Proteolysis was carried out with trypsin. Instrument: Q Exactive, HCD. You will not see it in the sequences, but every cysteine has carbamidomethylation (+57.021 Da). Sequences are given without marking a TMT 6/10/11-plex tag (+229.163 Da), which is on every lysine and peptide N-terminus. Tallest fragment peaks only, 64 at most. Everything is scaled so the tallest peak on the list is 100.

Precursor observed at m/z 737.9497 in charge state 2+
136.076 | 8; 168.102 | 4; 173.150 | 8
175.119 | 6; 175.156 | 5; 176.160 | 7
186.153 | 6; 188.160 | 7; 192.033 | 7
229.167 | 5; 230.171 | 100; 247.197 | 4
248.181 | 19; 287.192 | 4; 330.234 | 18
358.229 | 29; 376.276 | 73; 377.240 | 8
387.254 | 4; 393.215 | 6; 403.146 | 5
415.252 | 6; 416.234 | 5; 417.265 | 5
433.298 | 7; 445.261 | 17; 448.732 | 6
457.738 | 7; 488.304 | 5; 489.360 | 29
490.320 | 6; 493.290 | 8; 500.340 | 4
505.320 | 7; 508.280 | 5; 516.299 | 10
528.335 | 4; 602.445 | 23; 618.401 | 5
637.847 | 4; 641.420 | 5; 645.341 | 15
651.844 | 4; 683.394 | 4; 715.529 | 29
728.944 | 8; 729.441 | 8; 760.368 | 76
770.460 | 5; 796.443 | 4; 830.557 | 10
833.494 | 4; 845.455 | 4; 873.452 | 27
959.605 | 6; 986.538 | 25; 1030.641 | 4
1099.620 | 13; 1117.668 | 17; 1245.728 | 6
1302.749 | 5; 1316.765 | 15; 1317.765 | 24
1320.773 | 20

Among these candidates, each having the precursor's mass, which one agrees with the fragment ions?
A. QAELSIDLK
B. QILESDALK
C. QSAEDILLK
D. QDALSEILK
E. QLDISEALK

(C)
Matched b and y ions by option: 6 for A, 6 for B, 16 for C, 8 for D and 6 for E.

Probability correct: 99%
Peak labels: cleaved tag = 230.171, b(5) = 760.368, y(1) = 376.276, b(1) = 358.229, y(4) = 715.529, y(2) = 489.360, b(6) = 873.452, b(7) = 986.538, y(3) = 602.445, a(1) = 330.234, b(2) = 445.261, y(8) = 1117.668, b(4) = 645.341, b(8) = 1099.620, b(3) = 516.299, y(5) = 830.557, prec-NH3^2 = 729.441, prec-H2O^2 = 728.944, y(6) = 959.605, a(2) = 417.265, a(3) = 488.304, int(SAED) = 403.146, y(7) = 1030.641, a(6) = 845.455